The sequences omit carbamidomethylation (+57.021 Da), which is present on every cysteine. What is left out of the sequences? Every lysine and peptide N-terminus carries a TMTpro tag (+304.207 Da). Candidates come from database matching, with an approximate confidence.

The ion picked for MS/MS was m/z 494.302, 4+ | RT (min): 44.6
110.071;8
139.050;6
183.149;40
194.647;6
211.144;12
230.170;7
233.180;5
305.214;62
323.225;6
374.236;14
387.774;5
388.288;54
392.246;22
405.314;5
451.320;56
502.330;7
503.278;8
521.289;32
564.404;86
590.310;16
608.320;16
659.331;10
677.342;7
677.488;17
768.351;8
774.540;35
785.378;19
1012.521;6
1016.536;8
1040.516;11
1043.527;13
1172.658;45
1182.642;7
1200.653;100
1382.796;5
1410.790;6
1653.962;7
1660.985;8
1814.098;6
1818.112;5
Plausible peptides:
- SESCKPILK (very high)
Intensity explained: 73%
Species: Rattus norvegicus
Precursor neutral mass: 1973.179 Da
Assigned peaks:
110.071;8 <none>
139.050;6 <none>
183.149;40 <PI-28 internal>
194.647;6 <none>
211.144;12 <PI internal>
230.170;7 <none>
233.180;5 <none>
305.214;62 <cleaved tag>
323.225;6 <none>
374.236;14 <none>
387.774;5 <y_4(2+)>
388.288;54 <none>
392.246;22 <b_1>
405.314;5 <none>
451.320;56 <y_1>
502.330;7 <none>
503.278;8 <b_2-18>
521.289;32 <b_2>
564.404;86 <y_2>
590.310;16 <b_3-18>
608.320;16 <b_3>
659.331;10 <none>
677.342;7 <none>
677.488;17 <y_3>
768.351;8 <b_4>
774.540;35 <y_4>
785.378;19 <none>
1012.521;6 <none>
1016.536;8 <none>
1040.516;11 <none>
1043.527;13 <none>
1172.658;45 <a_5>
1182.642;7 <b_5-18>
1200.653;100 <b_5>
1382.796;5 <a_7>
1410.790;6 <b_7>
1653.962;7 <none>
1660.985;8 <none>
1814.098;6 <none>
1818.112;5 <none>

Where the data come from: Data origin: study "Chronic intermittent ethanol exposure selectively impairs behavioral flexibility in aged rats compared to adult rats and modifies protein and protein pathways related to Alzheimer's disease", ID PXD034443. Sample: Rattus norvegicus. Sample details: material: hippocampus; time: aged (70 weeks old at start); tmt mix: ethanol gavage and water gavage rats; fraction: 11. Proteins were proteolysed with trypsin. Run on Q Exactive HF.